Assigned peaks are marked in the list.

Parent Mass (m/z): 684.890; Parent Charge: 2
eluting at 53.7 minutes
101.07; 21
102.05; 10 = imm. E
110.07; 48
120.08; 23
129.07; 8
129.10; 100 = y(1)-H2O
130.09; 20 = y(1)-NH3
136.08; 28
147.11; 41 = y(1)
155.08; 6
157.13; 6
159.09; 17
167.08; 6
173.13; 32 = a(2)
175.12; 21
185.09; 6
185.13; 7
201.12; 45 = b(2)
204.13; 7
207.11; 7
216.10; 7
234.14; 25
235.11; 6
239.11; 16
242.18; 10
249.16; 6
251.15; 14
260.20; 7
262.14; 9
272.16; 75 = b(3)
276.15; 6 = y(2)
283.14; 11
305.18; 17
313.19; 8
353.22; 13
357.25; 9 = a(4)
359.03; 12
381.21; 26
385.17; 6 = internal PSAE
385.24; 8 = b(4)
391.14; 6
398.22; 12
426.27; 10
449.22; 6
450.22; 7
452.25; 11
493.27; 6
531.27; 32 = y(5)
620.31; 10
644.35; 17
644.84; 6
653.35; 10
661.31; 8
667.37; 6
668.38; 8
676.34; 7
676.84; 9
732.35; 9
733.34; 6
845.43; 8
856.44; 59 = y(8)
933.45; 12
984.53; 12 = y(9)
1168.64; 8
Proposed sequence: SIALKPDIPSAEK (confidence 99%)
Elemental formula: C61H105N15O20
Calculated monoisotopic mass: 1367.7660 Da
Bond coverage: 7 of 12
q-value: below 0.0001
Measured neutral mass: 1367.765 Da

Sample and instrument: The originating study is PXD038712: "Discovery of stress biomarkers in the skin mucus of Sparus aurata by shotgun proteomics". Sampled organism(s): Sparus aurata. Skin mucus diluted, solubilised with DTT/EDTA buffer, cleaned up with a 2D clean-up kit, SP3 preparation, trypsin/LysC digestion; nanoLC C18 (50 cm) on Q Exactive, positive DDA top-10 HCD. Recorded for this sample: material: skin mucus; treatment: hypoxia. Digest: trypsin. Acquired on Q Exactive.